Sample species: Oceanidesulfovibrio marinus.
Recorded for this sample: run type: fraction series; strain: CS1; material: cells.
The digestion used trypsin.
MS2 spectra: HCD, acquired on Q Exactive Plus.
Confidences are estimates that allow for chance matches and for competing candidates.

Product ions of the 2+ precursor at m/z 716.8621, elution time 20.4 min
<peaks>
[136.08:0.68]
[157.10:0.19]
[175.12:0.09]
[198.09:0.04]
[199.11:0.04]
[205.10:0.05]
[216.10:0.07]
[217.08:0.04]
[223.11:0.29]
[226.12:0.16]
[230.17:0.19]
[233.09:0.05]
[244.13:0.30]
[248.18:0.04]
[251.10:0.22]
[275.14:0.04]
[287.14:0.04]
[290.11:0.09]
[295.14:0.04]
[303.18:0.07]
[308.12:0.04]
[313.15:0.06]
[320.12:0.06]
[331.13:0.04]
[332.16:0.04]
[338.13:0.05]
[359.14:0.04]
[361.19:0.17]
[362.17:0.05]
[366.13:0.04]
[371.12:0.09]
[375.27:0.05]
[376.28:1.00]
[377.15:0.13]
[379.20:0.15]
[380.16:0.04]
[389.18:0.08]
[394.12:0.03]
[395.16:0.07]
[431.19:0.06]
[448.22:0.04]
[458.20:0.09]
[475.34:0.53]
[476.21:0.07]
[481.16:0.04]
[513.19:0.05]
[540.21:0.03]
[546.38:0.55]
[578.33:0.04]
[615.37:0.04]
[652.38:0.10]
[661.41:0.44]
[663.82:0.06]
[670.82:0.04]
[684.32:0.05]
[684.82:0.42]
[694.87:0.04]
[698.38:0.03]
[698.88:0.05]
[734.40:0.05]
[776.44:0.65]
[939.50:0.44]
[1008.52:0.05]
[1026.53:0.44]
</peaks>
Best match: VGSYSYDDAVK[TMT6plex] (prob. 0.99)
Precursor mass error: +0.8 ppm
Share of listed intensity explained: 72%
Bonds covered: 9 of 10
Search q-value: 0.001
Source protein: Lipoprotein (DQK91_17760, A0A6P1ZCC8)
Taxon: Oceanidesulfovibrio marinus
Precursor neutral mass: 1431.710 Da
Fragment ions: 376.28 = y1 | 475.34 = y2 | 546.38 = y3 | 661.41 = y4 | 776.44 = y5 | 939.50 = y6 | 1026.53 = y7 | 157.10 = b2 | 244.13 = b3 | 1008.52 = y7-H2O | 226.12 = b3-H2O | 389.18 = b4-H2O | 476.21 = b5-H2O | 223.11 = int SY-CO | 233.09 = int SY-H2O | 251.10 = int SY | 290.11 = int GSY-H2O | 308.12 = int GSY | 320.12 = int SYS-H2O | 338.13 = int SYS | 366.13 = int SYD | 394.12 = int YDD | 395.16 = int GSYS | 481.16 = int SYDD | 136.08 = immonium Y | 230.17 = cleaved tag